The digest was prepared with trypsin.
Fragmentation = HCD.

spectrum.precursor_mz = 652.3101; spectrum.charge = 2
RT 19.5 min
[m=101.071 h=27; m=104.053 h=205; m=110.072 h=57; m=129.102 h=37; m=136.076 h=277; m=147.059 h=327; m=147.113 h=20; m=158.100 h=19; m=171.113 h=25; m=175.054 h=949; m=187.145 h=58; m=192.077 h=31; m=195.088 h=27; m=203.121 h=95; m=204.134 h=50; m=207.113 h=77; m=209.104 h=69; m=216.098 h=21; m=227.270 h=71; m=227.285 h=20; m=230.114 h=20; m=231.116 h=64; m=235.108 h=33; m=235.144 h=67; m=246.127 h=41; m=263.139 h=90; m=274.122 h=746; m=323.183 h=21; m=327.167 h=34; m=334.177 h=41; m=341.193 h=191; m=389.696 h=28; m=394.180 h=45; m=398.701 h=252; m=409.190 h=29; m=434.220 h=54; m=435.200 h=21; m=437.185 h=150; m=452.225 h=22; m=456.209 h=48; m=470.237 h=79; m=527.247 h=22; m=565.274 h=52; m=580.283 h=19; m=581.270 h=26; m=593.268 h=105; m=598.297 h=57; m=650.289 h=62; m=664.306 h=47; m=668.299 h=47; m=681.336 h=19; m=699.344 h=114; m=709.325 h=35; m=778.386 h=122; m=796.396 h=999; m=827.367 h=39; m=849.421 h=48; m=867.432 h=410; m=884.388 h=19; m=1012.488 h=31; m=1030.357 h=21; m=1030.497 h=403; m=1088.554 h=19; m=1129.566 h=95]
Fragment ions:
ion	m/z
y1+	147.113
y2+	204.134
y3+	341.193
y4+	470.237
y5+	598.297
y6+	699.344
y7+	796.396
y7++	398.701
y8+	867.432
y8++	434.220
y9+	1030.497
y10+	1129.566
b1+	175.054
b2+	274.122
b3+	437.185
y1-H2O+	129.102
y3-H2O+	323.183
y4-H2O+	452.225
y5-H2O+	580.283
y5-NH3+	581.270
y6-H2O+	681.336
y7-H2O+	778.386
y7-H2O++	389.696
y8-H2O+	849.421
y9-H2O+	1012.488
a1+	147.059
a2+	246.127
a3+	409.190
HG internal	195.088
YA-CO internal	207.113
TQ internal	230.114
YA internal	235.108
VY-CO internal	235.144
VY internal	263.139
PTQ internal	327.167
VYA internal	334.177
PTQE internal	456.209
PTQEH internal	593.268
PTQEHG internal	650.289
Q immonium	101.071
M immonium	104.053
H immonium	110.072
Y immonium	136.076
Rank 1: [Carbamyl]-MVYAPTQEHGK (90%)
Mods: carbamylation on the N-terminus; Molecular formula: C56H86N16O18S; Observed mass: 1302.606 Da; Stretches of unproven order: none